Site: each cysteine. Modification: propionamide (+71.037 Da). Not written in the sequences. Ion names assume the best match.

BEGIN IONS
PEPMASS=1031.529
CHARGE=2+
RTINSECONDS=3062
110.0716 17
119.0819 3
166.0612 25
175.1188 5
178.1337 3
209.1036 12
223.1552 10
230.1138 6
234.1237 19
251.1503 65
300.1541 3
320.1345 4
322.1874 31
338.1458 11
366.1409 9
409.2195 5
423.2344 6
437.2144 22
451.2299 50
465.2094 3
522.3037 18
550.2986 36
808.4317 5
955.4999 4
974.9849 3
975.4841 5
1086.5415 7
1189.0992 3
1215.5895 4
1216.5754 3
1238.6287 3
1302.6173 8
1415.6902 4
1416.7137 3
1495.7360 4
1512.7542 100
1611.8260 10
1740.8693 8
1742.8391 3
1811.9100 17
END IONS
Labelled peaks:
y1 +R	175.1188
y7	808.4317
y8 +F	955.4999
y9 +M	1086.5415
y10 +E	1215.5895
y11 +S	1302.6173
y12 +L	1415.6902
y13 +P	1512.7542
y14 +V	1611.8260
y15 +E	1740.8693
y16 +A	1811.9100
y17^2+ +H	974.9849
b2 +IH	251.1503
b3 +A	322.1874
b4 +E	451.2299
b5 +V	550.2986
y13-17	1495.7360
a2	223.1552
a4	423.2344
a5	522.3037
HA internal	209.1036
TQ internal	230.1138
AEV internal	300.1541
HAE-18 internal	320.1345
HAE internal	338.1458
HAEV internal	437.2144
imm H	110.0716
y17^2+ isotope	975.4841
Potential peptides: {"IHAEVPLSEMFGYATQLR": "99%"}
Elemental formula: C93H144N24O27S | Calculated monoisotopic mass: 2061.0353 Da | Intensity explained: 86% | Backbone bonds with an ion: 12 of 17 | Residues the ladder does not order: G12-L17

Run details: Enzymatic digestion was performed using trypsin. The experiment used Q Exactive as its mass spectrometer.